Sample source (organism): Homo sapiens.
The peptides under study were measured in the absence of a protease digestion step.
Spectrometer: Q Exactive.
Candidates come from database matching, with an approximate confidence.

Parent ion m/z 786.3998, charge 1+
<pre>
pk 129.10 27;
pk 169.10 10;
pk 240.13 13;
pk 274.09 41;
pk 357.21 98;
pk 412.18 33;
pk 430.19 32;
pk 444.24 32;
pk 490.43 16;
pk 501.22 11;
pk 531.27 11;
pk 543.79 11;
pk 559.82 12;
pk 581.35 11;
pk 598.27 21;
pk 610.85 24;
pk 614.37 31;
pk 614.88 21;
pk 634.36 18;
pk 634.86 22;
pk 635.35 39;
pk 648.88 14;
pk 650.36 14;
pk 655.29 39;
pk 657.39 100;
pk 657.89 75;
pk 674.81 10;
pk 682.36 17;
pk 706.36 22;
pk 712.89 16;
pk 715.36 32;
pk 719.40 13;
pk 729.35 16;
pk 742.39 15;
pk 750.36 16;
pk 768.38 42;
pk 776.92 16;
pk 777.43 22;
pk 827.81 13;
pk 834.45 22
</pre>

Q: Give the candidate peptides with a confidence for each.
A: APSSSPAGL
Estimated confidence: 99%

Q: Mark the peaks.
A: 357.21 y4, 444.24 y5, 531.27 y6, 715.36 y8, 169.10 b2, 430.19 b5, 598.27 b7, 655.29 b8, 412.18 b5-H2O, 768.38 precursor-H2O

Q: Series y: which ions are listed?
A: y4, y5, y6 and y8.

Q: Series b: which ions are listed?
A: b2, b5, b7 and b8.